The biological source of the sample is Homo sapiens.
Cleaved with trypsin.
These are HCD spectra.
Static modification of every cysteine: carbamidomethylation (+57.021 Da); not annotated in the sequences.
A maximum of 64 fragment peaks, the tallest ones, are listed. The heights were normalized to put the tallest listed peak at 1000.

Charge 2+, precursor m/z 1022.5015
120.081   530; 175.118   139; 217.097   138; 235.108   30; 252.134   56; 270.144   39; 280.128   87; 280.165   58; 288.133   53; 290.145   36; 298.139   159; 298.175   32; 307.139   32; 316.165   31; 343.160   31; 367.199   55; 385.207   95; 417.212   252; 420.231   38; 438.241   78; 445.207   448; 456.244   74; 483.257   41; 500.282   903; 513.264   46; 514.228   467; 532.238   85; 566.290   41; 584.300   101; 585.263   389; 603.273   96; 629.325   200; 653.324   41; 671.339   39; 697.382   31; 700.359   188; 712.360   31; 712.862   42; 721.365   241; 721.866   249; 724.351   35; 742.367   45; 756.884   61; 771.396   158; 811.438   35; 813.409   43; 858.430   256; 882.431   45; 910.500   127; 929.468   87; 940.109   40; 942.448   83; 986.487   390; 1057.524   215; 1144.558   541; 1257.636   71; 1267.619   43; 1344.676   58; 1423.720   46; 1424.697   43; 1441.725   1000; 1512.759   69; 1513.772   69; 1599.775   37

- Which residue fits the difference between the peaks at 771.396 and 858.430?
  Delta = 87.034; match: serine (S) (residue mass 87.032).

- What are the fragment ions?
  y1 175.118
y2 290.145
y4 500.282
y5 629.325
y6 700.359
y7 771.396
y8 858.430
y9 929.468
y10 986.487
y11 1057.524
y12 1144.558
y13 1257.636
y14 1344.676
y15 1441.725
y15 2+ 721.365
y16 1512.759
y16 2+ 756.884
b3 298.139
b4 445.207
b5 532.238
b6 603.273
y4-NH3 483.257
y15-H2O 1423.720
y15-NH3 1424.697
y15-H2O 2+ 712.360
b3-H2O 280.128
b5-H2O 514.228
b6-H2O 585.263
b9-H2O 882.431
a3 270.144
a4 417.212
int. FS-H2O 217.097
int. FS 235.108
int. PSL-H2O 280.165
int. PSL 298.175
int. SAPS 343.160
int. PSLS 385.207
int. PSLSA 456.244
int. PSLSAG 513.264
imm(F) 120.081
y15-H2O 2+ iso1 712.862
y15 2+ iso1 721.866
y16 iso1 1513.772

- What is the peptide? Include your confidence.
  [Gln->pyro-Glu]-QSVFSAPSLSAGASAAEPLDR
Match confidence: near certain, 99%
Close rivals: none

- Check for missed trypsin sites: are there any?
  No missed cleavages.